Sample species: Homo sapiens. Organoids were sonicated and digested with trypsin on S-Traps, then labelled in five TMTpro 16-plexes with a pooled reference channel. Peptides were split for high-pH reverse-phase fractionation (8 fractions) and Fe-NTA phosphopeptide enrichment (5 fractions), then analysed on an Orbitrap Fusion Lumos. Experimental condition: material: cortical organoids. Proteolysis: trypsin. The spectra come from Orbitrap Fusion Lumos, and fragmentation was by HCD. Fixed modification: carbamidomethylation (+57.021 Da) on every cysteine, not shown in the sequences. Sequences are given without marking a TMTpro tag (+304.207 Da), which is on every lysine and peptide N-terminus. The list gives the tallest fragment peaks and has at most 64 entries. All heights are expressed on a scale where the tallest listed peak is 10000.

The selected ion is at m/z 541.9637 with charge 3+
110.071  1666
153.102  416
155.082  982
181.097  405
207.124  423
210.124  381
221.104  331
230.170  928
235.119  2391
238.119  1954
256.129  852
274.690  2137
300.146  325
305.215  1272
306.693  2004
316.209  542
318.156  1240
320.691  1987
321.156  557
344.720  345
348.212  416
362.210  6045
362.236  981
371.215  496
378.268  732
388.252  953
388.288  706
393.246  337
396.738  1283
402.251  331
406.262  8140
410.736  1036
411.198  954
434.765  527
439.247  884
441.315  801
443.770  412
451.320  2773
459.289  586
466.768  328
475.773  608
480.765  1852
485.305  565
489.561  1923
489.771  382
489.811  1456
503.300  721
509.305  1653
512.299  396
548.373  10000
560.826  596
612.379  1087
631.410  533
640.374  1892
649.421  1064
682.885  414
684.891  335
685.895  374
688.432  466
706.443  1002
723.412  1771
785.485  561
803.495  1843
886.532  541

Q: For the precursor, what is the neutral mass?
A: Computed: 1622.869 Da. Method: (m/z − 1.00728) × 3.

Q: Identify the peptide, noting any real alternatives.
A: TPHT[+79.9663]PGTPK
Conf.: confident, 99%

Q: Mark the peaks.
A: 451.320: y1 | 548.373: y2 | 274.690: y2²⁺ | 649.421: y3 | 706.443: y4 | 803.495: y5 | 402.251: y5²⁺ | 406.262: b1 | 640.374: b3 | 320.691: b3²⁺ | 411.198: b4²⁺ | 631.410: y3-H2O | 316.209: y3-H2O²⁺ | 688.432: y4-H2O | 344.720: y4-H2O²⁺ | 785.485: y5-H2O | 393.246: y5-H2O²⁺ | 886.532: y6-H3PO4 | 443.770: y6-H3PO4²⁺ | 512.299: y7-H3PO4²⁺ | 560.826: y8-H3PO4²⁺ | 485.305: b2-H2O | 723.412: b4-H3PO4 | 362.210: b4-H3PO4²⁺ | 410.736: b5-H3PO4²⁺ | 439.247: b6-H3PO4²⁺ | 489.771: b7-H3PO4²⁺ | 378.268: a1 | 612.379: a3 | 509.305: precursor-H3PO4³⁺ | 155.082: internal PG | 207.124: internal PH-CO | 235.119: internal PH | 238.119: internal PGT-H2O | 256.129: internal PGT | 110.071: immonium H | 305.215: whole tag

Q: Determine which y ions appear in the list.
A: y1, y2, y3, y4 and y5.

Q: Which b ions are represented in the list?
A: b1, b3 and b4.

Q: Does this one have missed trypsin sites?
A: No.

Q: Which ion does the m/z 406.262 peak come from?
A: m/z 406.262 is labelled b1, which refers to the first residue (T), charge 1+.